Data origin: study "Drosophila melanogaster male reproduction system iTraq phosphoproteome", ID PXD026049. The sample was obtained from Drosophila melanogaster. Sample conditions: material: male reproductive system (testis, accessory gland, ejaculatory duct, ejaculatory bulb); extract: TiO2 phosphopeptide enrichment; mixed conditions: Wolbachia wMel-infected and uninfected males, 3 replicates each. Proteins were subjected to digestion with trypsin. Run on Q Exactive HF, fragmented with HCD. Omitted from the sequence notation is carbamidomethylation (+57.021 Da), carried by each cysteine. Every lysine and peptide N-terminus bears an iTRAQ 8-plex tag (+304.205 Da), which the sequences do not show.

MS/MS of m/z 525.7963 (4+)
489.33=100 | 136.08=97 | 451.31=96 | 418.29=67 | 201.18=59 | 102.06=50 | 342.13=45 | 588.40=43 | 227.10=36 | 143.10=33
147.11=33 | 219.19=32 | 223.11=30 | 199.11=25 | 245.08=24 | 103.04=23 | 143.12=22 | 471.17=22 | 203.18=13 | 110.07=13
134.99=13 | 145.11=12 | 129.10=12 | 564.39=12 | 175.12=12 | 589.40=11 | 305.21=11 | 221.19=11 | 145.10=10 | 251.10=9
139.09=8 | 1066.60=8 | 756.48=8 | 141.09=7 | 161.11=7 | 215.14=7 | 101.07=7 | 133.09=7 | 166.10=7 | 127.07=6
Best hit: IAVVSYEPEDEIK
P(correct): 99%
Modifications: only the fixed ones; Formula: C81[13C]14H154N20[15N]2O30; Calculated monoisotopic mass: 2099.1612 Da; Mass error: -2.4 ppm; Explained intensity: 61%; Backbone bonds with an ion: 6 of 12; Species: Drosophila melanogaster; Order taken from the database: V4-E7, P8-E11
Fragment ions:
451.31,y1
564.39,y2
418.29,b1
489.33,b2
588.40,b3
1066.60,b7
756.48,b5-H2O
199.11,EP-CO internal
223.11,SY-CO internal
227.10,EP internal
245.08,ED internal
251.10,SY internal
471.17,EPED internal
102.06,imm(E)
136.08,imm(Y)
305.21,cleaved tag